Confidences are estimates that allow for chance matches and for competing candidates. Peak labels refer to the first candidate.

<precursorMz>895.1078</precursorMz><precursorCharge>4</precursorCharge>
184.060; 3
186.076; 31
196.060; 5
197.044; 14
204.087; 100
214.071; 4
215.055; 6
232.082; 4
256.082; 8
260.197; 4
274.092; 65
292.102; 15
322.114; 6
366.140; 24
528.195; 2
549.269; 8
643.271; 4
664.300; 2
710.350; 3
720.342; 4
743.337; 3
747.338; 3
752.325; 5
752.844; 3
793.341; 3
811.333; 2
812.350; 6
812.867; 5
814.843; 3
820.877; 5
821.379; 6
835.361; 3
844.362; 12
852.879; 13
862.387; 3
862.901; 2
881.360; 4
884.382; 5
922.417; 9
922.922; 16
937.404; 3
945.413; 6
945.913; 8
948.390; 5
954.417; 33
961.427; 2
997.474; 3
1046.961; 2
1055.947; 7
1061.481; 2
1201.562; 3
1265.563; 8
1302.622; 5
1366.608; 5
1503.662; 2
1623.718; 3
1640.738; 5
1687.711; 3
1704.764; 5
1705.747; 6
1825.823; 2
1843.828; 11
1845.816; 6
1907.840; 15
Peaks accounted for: 204.087 = HexNAc oxonium, 274.092 = NeuAc-H2O oxonium, 954.417 = Y1 2+, 186.076 = HexNAc-H2O oxonium, 366.140 = HexHexNAc oxonium, 1907.840 = Y1, 292.102 = NeuAc oxonium, 852.879 = Y0 2+, 549.269 = y4, 1265.563 = y10, 1055.947 = Y2 2+, 812.350 = Y4 3+, 322.114 = b3-NH3, 1704.764 = Y0, 948.390 = y7, 1366.608 = y11, 260.197 = y2, 743.337 = y12-H2O 2+, 1201.562 = y10-CH4SO, 997.474 = y8-CH4SO, 811.333 = y6, 528.195 = Hex2HexNAc oxonium, 664.300 = y5, 1503.662 = y12, 1061.481 = y8
Proposed sequence: SN(HexNAc3Hex6NeuAc1)HTGFLHM(ox)DC(cam)EIK
Probability correct: 0.90
PTMs: an N-glycan of composition HexNAc3Hex6NeuAc1 on N2, oxidation on M9 and carbamidomethylation on C11
Elemental formula: C142H225N25O77S2
Theoretical neutral mass: 3576.3901 Da
Error: +3.4 ppm
Protein match: Inactive rhomboid protein 2 (RHBDF2, Q6PJF5)
Position in protein: 583-596
Protein's organism: Homo sapiens
Neutral mass: 3576.402 Da

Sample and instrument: Sample source (organism): Homo sapiens. The sample: material: cells (anti-HA immunoprecipitate); genotype: HA-iRhom2 wild type; treatment: GFP control; medium: DMEM high glucose with 10% FBS; extract: anti-HA pull-down, on-bead tryptic digest. Protein cleavage by trypsin. MS instrument: Q Exactive | fragmentation: HCD.